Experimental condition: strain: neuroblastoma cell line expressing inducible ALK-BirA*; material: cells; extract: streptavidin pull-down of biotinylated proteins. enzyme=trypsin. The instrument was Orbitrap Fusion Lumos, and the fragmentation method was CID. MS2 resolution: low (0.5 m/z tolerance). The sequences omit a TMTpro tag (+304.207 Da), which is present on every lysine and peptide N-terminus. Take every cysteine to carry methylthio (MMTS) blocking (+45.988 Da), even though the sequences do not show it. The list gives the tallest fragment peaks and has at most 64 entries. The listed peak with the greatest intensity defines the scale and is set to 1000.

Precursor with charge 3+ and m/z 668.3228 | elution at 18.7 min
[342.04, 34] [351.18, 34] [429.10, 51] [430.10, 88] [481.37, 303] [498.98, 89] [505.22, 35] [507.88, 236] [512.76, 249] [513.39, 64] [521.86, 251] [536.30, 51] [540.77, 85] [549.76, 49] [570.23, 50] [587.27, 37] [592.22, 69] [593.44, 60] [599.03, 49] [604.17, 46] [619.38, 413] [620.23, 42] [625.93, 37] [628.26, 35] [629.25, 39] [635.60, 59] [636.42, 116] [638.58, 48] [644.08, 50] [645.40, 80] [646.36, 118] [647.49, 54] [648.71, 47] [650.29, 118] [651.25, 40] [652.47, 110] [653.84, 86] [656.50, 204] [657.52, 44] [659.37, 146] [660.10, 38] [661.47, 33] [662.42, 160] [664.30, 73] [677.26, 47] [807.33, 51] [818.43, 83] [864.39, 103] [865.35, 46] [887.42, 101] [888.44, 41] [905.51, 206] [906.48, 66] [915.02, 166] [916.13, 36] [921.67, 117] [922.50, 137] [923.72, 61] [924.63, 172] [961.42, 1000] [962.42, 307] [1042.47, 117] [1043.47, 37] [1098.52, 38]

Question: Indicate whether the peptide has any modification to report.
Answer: The answer is no.

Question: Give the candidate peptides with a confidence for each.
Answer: SGSQPGSHPGSQSGSGER, 99%

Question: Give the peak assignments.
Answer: {"y4-H2O": 430.10, "y10 2+": 481.37, "y5": 505.22, "b8 2+": 521.86, "b3": 536.30, "y11-H2O 2+": 540.77, "y11 2+": 549.76, "y6": 592.22, "b10 2+": 599.03, "a4": 636.42, "b4-H2O": 646.36, "b4-H2O iso1": 647.49, "precursor-H2O 3+": 662.42, "b4": 664.30, "y8": 807.33, "b6": 818.43, "y9": 864.39, "y9 iso1": 865.35, "b7-H2O": 887.42, "b7": 905.51, "b7 iso1": 906.48, "b17 2+": 915.02, "y10": 961.42, "y10 iso1": 962.42, "b8": 1042.47, "b8 iso1": 1043.47, "y11": 1098.52}

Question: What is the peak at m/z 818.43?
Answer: m/z 818.43 is assigned as b6, that is, the first 6 residues (SGSQPG), charge 1+.

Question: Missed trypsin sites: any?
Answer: Missed cleavages: none.